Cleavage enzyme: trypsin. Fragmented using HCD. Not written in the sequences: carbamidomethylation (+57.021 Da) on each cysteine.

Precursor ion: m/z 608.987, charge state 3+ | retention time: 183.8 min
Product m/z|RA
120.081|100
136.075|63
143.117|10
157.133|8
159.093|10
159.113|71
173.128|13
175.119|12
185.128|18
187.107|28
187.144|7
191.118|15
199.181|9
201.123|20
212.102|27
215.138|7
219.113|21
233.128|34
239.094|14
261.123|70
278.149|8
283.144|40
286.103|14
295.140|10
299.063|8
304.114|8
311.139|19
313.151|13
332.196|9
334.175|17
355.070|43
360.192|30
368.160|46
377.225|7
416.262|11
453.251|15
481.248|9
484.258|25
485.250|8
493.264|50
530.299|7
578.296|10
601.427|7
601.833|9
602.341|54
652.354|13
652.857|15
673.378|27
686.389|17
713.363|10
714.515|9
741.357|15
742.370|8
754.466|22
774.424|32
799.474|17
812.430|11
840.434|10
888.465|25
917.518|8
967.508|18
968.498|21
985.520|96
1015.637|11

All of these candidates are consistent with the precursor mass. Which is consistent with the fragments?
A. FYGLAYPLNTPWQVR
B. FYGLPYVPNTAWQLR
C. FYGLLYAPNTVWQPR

B

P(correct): 99%
Labelled peaks:
y1: 175.12
y3: 416.26
y4: 602.34
y5: 673.38
y6: 774.42
y7: 888.47
y8: 985.52
y8(2+): 493.26
b2: 311.14
b3: 368.16
b4: 481.25
b5: 578.30
b6: 741.36
b7: 840.43
y8-18: 967.51
y8-17: 968.50
y8-18(2+): 484.26
a2: 283.14
a4: 453.25
a6: 713.36
a7: 812.43
internal PN: 212.10
internal PY-28: 233.13
internal PY: 261.12
internal PNT-18: 295.14
internal PNT: 313.15
internal YGL: 334.18
internal PYV: 360.19
Imm-F: 120.08
Imm-Y: 136.08
Imm-W: 159.09